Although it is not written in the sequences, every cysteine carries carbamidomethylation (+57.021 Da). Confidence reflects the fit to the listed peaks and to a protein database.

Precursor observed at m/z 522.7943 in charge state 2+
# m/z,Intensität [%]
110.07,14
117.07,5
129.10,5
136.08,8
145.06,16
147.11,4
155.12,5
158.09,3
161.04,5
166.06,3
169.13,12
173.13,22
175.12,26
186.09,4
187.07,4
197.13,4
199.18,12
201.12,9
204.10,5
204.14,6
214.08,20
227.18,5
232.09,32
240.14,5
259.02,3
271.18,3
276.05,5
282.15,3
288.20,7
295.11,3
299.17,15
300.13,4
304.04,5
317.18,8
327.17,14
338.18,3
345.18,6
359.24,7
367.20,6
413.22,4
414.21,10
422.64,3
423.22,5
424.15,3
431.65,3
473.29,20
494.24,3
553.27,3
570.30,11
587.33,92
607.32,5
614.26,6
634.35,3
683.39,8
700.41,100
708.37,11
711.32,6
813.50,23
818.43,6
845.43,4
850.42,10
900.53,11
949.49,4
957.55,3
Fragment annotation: y1 +R 175.12, y2 +I 288.20, y3 +A 359.24, y4 +N 473.29, y5 +N 587.33, y6 +L 700.41, y7 +L 813.50, y8 +S 900.53, y9 +G 957.55, b2 +SG 145.06, b3 +S 232.09, b4 +L 345.18, y1-NH3 158.09, y2-NH3 271.18, y5-NH3 570.30, y6-NH3 683.39, b3-H2O 214.08, b4-H2O 327.17, a2 117.07, a3 204.10, a4 317.18, int NA 186.09, int LL-CO 199.18, int LL 227.18, int NAI 299.17, int NNA 300.13, int LNNA 413.22
Candidate: SGSLLNNAIR
Chance of being right: 99%
Formula: C43H77N15O15
Precursor error: +1.6 ppm
Backbone bonds with an ion: 9 of 9
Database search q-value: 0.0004
Species: Zalophus californianus
Precursor neutral mass: 1043.574 Da
Probably co-isolated: SLHTLFGDR (2+, m/z 523.27): b2 201.12, b3 338.18, y4 494.24, y5 607.32, y6 708.37, y7 845.43

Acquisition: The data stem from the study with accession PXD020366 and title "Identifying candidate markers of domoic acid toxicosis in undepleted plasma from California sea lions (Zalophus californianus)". Organism(s): Zalophus californianus. Plasma diluted, reduced (DTT), alkylated (chloroacetamide), LysC/trypsin digested, C18 spin-column cleanup; nanoLC C18 65 min gradient on Orbitrap Fusion Lumos, positive mode, data-dependent HCD, high-resolution MS1 and MS2, label-free MS1 quantification. Recorded for this sample: material: plasma, undepleted. Digestion protease: trypsin. MS/MS acquired on Orbitrap Fusion Lumos.